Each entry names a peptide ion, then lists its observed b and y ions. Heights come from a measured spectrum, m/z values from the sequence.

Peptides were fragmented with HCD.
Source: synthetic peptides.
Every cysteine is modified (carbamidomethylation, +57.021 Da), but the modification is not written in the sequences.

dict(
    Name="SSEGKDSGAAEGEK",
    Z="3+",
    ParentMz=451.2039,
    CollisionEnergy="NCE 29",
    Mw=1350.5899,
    moz=[147.113, 175.071, 267.132, 276.155, 302.650, 333.177, 346.148, 374.659, 410.178, 462.219, 489.230, 496.238, 524.749, 533.257, 589.270, 604.294, 632.786, 661.315, 691.289, 748.347, 819.348, 863.374, 991.469, 1048.491],
    relInt=[39, 60, 7, 7, 1, 73, 1, 2, 2, 45, 8, 30, 100, 94, 61, 29, 71, 40, 2, 59, 12, 95, 2, 7],
    ion=["y1", "b2", "y5^2", "y2", "y6^2", "y3", "b7^2", "b8^2", "b9^2", "y4", "b5", "y10^2", "y11^2", "y5", "y12^2", "y6", "y13^2", "y7", "b7", "y8", "b9", "y9", "y10", "y11"]
)

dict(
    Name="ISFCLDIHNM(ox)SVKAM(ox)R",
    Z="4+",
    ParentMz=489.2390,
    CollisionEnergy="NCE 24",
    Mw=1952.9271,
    moz=[175.119, 201.123, 369.180, 393.191, 406.874, 445.217, 482.911, 484.736, 508.222, 521.286, 536.255, 553.266, 585.278, 609.808, 614.288, 667.321, 723.863, 736.333, 803.879],
    relInt=[3, 24, 3, 2, 15, 1, 7, 8, 1, 5, 37, 12, 77, 9, 100, 26, 36, 2, 39],
    ion=["y1", "b2", "y9^3", "y3", "y10^3", "y11^3", "y12^3", "y8^2", "b4", "y4", "y13^3", "y9^2", "y14^3", "y10^2", "y15^3", "y11^2", "y12^2", "b6", "y13^2"]
)

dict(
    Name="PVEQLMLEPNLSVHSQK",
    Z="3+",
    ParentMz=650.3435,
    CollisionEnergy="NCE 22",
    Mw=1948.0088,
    moz=[147.113, 197.128, 326.171, 362.203, 454.230, 499.262, 505.275, 567.314, 569.796, 598.331, 626.338, 685.363, 691.858, 698.354, 748.401, 794.414, 811.438, 812.430, 876.951, 926.485, 940.481, 1009.543],
    relInt=[10, 25, 11, 7, 9, 13, 100, 17, 17, 12, 22, 19, 28, 25, 19, 18, 29, 35, 50, 15, 24, 37],
    ion=["y1", "b2", "b3", "y3", "b4", "y4", "y9^2", "b5", "y10^2", "y5", "y11^2", "y6", "y12^2", "b6", "y13^2", "b14^2", "b7", "y14^2", "y15^2", "y16^2", "b8", "y9"]
)

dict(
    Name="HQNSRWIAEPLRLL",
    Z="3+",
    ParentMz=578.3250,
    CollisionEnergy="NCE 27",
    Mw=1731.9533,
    moz=[132.102, 245.186, 266.125, 306.216, 312.154, 405.194, 461.736, 497.254, 561.776, 611.424, 677.404, 734.425, 740.466, 798.454, 811.504],
    relInt=[23, 4, 20, 8, 9, 10, 18, 15, 26, 29, 6, 71, 5, 100, 22],
    ion=["y1", "y2", "b2", "y5^2", "b5^2", "b6^2", "b7^2", "b8^2", "b9^2", "y5", "y11^2", "y12^2", "y6", "y13^2", "y7"]
)